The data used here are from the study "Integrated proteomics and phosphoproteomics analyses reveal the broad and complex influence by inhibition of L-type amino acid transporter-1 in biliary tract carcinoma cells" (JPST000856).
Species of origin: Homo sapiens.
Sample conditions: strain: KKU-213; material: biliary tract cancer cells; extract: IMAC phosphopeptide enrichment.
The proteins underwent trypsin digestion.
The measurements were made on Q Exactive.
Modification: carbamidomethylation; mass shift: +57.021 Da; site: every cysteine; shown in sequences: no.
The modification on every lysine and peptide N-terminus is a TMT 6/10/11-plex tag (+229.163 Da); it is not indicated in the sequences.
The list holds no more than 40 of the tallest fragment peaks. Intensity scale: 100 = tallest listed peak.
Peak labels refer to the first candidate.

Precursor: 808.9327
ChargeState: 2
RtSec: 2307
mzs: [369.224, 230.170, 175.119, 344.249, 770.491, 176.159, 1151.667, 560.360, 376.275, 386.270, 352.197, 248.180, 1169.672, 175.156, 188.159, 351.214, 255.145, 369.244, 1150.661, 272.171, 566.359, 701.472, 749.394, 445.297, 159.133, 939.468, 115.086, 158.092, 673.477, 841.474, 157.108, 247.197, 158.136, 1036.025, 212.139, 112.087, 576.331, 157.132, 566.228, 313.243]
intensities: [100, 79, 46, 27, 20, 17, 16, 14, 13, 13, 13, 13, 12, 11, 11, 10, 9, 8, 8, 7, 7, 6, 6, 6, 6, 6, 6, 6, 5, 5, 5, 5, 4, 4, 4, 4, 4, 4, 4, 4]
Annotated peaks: y1 +R = 175.119, y2 +P = 272.171, y3 +P = 369.224, y7 = 749.394, b2 +NK = 701.472, y1-H2O = 157.108, y1-NH3 = 158.092, y2-NH3 = 255.145, y3-H2O = 351.214, y3-NH3 = 352.197, b3-H3PO4 = 770.491, b7-H3PO4 = 1150.661, a2 = 673.477, imm. R-NH3 = 112.087, cleaved tag = 230.170
Proposed peptide: NKS[Phospho]PPADPPR 99%
PTMs: phosphorylation on S3
Molecular formula: C62[13C]8H116N17[15N]2O22P
Calculated monoisotopic mass: 1615.8489 Da
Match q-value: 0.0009
Protein match: Mitotic checkpoint serine/threonine-protein kinase BUB1 beta (BUB1B, O60566)
Organism: Homo sapiens
Observed mass: 1615.851 Da
Order taken from the database: N1-K2, P4-D7